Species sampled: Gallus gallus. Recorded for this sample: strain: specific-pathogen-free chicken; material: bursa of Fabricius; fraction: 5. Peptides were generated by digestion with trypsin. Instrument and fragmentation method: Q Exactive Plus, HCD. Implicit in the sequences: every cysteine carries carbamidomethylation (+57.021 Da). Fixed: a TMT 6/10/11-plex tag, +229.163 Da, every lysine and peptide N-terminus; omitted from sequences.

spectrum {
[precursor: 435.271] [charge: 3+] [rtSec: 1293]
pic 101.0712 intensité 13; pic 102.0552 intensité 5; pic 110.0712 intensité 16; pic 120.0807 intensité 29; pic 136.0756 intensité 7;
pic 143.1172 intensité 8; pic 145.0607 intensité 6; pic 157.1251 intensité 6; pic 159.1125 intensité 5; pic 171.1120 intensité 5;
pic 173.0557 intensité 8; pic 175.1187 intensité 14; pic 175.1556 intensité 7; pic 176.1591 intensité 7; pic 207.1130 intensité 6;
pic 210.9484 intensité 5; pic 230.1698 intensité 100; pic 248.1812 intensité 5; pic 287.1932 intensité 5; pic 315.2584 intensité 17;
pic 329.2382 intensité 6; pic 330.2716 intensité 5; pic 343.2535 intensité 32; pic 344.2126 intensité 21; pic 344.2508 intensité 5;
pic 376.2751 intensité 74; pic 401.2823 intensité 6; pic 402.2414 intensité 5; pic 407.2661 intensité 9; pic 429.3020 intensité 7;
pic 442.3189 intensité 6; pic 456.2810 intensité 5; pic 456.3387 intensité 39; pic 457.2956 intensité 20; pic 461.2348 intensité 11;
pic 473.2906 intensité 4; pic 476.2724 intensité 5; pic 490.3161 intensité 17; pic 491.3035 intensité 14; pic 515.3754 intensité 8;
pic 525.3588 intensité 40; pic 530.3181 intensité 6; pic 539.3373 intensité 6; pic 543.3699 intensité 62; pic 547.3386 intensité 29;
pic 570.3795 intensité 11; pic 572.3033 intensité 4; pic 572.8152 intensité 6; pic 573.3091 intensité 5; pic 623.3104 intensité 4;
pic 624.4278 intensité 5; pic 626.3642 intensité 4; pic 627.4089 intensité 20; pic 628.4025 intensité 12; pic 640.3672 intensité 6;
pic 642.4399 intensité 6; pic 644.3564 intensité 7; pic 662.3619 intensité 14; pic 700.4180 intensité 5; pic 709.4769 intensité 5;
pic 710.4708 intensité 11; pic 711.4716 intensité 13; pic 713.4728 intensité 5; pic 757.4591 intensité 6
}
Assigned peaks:
mz,ion
145.0607,int(DG-CO)
173.0557,int(DG)
230.1698,cleaved tag
315.2584,a_1
343.2535,b_1
376.2751,y_1
456.3387,b_2
473.2906,y_2-NH3
490.3161,y_2
515.3754,a_3
525.3588,b_3-H2O
530.3181,y_3-NH3
543.3699,b_3
547.3386,y_3
624.4278,b_4-H2O
642.4399,b_4
644.3564,y_4-H2O
662.3619,y_4
757.4591,b_5
Proposed sequence: ILSVDGNK - 99%
Formula: C52[13C]8H104N12[15N]2O17 | Calculated monoisotopic mass: 1302.7913 Da | Bond coverage: 7 of 7 | Organism: Gallus gallus | Order not shown by the fragments: none